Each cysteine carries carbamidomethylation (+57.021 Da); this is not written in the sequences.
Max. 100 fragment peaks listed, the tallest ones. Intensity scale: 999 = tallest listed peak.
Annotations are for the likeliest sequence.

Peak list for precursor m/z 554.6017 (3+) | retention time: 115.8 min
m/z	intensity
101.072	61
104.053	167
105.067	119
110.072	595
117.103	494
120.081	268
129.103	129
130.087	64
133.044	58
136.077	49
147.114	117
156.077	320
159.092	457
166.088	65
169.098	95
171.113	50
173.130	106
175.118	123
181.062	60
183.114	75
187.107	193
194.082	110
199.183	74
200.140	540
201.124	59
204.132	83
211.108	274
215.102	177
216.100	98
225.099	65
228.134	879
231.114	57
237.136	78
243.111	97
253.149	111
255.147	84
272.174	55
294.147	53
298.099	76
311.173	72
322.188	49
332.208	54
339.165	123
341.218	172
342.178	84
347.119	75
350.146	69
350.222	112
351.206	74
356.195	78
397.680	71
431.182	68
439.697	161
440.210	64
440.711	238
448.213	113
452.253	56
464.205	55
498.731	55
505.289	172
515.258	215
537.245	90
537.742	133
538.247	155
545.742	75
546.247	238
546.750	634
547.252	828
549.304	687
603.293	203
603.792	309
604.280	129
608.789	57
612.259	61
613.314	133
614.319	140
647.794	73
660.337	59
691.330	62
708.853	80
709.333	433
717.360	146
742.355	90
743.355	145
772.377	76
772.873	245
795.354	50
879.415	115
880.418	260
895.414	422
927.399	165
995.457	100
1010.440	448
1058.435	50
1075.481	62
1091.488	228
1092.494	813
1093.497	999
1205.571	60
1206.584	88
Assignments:
ion	m/z
y1	156.077
y2	255.147
y4	505.289
y4²⁺	253.149
b2	216.100
b5	612.259
b6²⁺	350.146
b8	927.399
b8²⁺	464.205
b9	1058.435
b11²⁺	647.794
y2-H2O	237.136
y3-H2O	350.222
b7-NH3	795.354
b7-H2O²⁺	397.680
immonium Q	101.072
immonium M	104.053
immonium H	110.072
immonium C(cam)	133.044
Candidate: SQCHVSLDMVHLVH - moderate, 80%
Observed mass: 1660.783 Da

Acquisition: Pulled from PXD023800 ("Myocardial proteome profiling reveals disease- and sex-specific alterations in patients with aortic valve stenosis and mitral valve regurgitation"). Species sampled: Homo sapiens. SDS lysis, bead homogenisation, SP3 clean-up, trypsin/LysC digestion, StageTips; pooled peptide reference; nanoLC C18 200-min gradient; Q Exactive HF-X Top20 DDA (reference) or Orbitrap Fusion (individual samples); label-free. Conditions of this sample: run type: pooled QC; method: Q Exactive HF-X, label-free data-dependent acquisition, unfractionated. The proteins were cleaved with trypsin. Acquired with HCD fragmentation.